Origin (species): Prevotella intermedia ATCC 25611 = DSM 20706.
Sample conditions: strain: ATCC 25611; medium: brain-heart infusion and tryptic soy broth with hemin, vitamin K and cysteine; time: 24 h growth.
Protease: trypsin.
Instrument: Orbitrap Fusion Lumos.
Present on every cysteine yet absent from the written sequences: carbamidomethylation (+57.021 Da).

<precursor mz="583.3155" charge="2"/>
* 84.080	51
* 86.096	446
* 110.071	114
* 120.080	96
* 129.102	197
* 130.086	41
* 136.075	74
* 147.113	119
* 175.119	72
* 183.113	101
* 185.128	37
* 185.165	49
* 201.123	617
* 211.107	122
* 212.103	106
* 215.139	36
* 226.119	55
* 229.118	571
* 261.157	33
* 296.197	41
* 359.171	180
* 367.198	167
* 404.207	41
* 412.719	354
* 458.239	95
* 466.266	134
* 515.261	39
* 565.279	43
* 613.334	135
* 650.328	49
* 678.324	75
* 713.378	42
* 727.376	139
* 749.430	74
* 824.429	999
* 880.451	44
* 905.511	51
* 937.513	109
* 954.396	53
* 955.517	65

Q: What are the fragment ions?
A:
y(1) +K 147.113
y(3) +GY 367.198
y(4) +V 466.266
y(5) +F 613.334
y(6) +N 727.376
y(7) +P 824.429
y(7)++ 412.719
y(8) +I 937.513
b(2) +EV 229.118
y(1)-H2O 129.102
y(1)-NH3 130.086
y(7)-NH3++ 404.207
b(2)-H2O 211.107
a(2) 201.123
int. PN 212.103
int. PNF 359.171
int. PNFV 458.239
int. PNFVG 515.261
int. PNFVGY 678.324
imm K-NH3 84.080
imm L/I 86.096
imm F 120.080
imm Y 136.075

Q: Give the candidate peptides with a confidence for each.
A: EVIPNFVGYK
Probability: 99%

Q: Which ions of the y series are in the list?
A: y1, y3, y4, y5, y6, y7 and y8.

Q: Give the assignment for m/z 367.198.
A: The peak at m/z 367.198 is assigned to y(3), which represents the last 3 residues (GYK), charge 1+.